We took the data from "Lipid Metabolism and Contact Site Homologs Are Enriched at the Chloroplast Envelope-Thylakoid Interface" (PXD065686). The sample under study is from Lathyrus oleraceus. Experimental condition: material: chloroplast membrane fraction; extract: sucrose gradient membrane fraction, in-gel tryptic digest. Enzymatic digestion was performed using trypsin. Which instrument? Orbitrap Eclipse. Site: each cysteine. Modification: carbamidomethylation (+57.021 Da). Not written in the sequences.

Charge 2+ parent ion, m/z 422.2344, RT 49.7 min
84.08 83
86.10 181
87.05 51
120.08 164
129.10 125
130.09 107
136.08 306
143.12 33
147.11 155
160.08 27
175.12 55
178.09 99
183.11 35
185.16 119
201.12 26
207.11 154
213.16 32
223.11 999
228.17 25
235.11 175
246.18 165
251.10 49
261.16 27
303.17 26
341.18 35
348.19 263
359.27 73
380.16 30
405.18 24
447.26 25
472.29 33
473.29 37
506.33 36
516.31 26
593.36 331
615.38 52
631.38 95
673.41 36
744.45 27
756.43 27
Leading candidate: SYSFLVK (high, 99%)
Modifications: none; Calculated monoisotopic mass: 842.4538 Da; Explained intensity: 83%; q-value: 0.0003; Protein match: monogalactosyldiacylglycerol synthase (KIW84_060695, A0A9D4W2X5); Species: Pisum sativum; Measured neutral mass: 842.454 Da; Order not shown by the fragments: none
Peak labels:
mz,ion
147.11,y1+
246.18,y2+
359.27,y3+
506.33,y4+
593.36,y5+
756.43,y6+
251.10,b2+
129.10,y1-H2O+
130.09,y1-NH3+
228.17,y2-H2O+
223.11,a2+
185.16,LV-CO internal
207.11,SF-CO internal
213.16,LV internal
235.11,SF internal
261.16,FL internal
348.19,SFL internal
447.26,SFLV internal
84.08,immonium K-NH3
86.10,immonium L/I
120.08,immonium F
136.08,immonium Y